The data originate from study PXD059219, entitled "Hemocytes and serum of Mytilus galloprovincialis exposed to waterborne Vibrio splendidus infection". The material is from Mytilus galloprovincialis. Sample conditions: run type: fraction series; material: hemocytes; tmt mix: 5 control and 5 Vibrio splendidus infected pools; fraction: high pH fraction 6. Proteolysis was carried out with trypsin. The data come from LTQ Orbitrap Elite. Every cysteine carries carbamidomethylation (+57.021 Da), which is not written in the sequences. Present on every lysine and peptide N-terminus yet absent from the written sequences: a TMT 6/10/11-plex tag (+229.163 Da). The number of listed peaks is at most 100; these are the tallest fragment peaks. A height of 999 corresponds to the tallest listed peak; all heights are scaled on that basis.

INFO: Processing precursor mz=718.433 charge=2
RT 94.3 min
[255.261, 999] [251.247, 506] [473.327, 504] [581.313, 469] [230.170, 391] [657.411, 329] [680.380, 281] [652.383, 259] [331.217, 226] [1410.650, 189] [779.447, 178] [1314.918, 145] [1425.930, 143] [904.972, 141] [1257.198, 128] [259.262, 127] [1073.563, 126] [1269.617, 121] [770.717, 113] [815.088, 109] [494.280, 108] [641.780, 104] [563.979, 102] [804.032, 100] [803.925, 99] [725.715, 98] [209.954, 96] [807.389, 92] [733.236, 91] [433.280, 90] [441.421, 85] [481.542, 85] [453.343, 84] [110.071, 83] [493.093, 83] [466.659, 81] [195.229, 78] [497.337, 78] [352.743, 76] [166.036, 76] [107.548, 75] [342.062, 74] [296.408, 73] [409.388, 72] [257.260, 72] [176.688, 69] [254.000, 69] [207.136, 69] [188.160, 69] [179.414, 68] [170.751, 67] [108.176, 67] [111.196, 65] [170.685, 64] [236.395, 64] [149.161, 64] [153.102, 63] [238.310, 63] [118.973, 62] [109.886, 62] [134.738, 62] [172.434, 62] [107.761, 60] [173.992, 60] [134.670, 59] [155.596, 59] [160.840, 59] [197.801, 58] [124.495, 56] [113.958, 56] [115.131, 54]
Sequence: TYSVVPSPK [firm, 99%]
Chemical formula: C61[13C]8H112N12[15N]2O18
Share of listed intensity explained: 30%
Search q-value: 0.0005
Precursor neutral mass: 1434.851 Da
Order not fixed by the main ion series: P6-S7, P8-K9
Fragment annotation:
- y2, 473.327
- y4, 657.411
- b1, 331.217
- b2, 494.280
- b3, 581.313
- b4, 680.380
- b5, 779.447
- a4, 652.383
- whole tag, 230.170